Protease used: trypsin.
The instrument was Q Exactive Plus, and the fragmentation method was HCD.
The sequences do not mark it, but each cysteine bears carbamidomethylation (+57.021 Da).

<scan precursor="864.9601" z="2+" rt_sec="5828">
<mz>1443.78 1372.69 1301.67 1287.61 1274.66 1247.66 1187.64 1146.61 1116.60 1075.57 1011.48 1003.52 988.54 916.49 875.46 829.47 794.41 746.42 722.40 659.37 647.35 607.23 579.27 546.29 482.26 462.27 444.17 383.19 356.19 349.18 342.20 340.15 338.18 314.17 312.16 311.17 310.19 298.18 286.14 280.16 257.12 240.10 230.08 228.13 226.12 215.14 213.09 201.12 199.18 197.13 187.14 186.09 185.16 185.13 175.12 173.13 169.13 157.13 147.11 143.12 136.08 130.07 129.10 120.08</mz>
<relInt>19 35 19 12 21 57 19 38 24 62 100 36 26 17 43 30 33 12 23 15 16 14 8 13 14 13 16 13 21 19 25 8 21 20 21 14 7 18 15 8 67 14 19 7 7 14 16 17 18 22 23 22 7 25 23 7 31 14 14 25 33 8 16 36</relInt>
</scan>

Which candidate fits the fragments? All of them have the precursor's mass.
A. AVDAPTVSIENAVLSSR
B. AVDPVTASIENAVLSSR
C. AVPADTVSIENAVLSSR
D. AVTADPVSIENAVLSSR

AVDPVTASIENAVLSSR, candidate B.

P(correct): 99%
Peaks accounted for:
| m/z | ion |
|---|---|
| 143.12 | a(2) |
| 175.12 | y(1) |
| 280.16 | int(PVT-H2O) |
| 286.14 | b(3) |
| 298.18 | int(PVT) |
| 312.16 | int(VDP) |
| 349.18 | y(3) |
| 383.19 | b(4) |
| 462.27 | y(4) |
| 482.26 | b(5) |
| 722.40 | y(14)^2 |
| 746.42 | y(7) |
| 875.46 | y(8) |
| 988.54 | y(9) |
| 1075.57 | y(10) |
| 1146.61 | y(11) |
| 1247.66 | y(12) |
| 1443.78 | y(14) |